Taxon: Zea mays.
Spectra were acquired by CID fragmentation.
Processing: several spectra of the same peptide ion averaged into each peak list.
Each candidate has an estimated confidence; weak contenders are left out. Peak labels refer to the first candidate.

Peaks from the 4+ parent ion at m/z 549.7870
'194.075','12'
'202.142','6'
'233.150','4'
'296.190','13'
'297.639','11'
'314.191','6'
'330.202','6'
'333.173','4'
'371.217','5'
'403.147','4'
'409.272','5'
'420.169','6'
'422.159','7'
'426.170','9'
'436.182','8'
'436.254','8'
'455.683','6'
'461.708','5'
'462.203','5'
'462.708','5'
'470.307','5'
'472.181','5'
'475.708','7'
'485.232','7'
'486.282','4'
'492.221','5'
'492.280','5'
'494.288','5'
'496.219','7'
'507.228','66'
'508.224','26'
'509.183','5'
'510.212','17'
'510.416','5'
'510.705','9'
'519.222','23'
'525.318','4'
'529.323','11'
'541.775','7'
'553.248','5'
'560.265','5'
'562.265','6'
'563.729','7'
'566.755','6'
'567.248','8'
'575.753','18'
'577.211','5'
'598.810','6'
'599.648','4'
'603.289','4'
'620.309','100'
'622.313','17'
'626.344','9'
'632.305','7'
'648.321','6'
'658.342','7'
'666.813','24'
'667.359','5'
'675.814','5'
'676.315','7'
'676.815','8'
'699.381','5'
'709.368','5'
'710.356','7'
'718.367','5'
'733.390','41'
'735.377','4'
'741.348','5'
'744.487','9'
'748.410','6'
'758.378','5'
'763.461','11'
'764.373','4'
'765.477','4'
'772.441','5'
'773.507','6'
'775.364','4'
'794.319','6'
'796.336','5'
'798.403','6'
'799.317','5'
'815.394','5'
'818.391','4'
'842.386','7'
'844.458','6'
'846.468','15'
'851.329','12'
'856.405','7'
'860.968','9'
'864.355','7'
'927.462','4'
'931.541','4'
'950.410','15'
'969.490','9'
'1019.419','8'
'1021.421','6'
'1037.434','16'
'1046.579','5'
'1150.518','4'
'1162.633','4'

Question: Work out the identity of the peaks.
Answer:
- y3+ +C(cam)TR, 436.182
- y4+ +A, 507.228
- y5+ +I, 620.309
- y6+ +L, 733.390
- y7+ +L, 846.468
- y9+ +LS, 1046.579
- y16++, 844.458
- b3+ +M(ox)HH, 422.159
- b4+ +S, 509.183
- b7+ +LGD, 794.319
- b8+ +G, 851.329
- b8++, 426.170
- b9+ +V, 950.410
- b9++, 475.708
- b10+ +S, 1037.434
- b10++, 519.222
- b11+ +L, 1150.518
- b11++, 575.753
- b12++ +L, 632.305
- b13++ +S, 675.814
- y5-NH3+, 603.289
- b10-H2O+, 1019.419
- b10-H2O++, 510.212
- b11-H2O++, 566.755
- b13-H2O++, 666.813
- y4+ isotope, 508.224
- b10-H2O++ isotope, 510.705
- b11-H2O++ isotope, 567.248
- b13++ isotope, 676.315
- b13++ 2nd isotope, 676.815

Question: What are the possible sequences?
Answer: M(ox)HHSLGDGVSLLSLLIAC(cam)TR, probability 0.98

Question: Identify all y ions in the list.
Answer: y3, y4, y5, y6, y7, y9 and y16.

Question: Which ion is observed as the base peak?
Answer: m/z 620.309 = y5+; the last 5 residues (IACTR), charge 1+.

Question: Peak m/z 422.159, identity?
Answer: The signal at m/z 422.159 corresponds to b3+, namely the first 3 residues (MHH), charge 1+.

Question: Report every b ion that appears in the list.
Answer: b3, b4, b7, b8, b9, b10, b11, b12 and b13.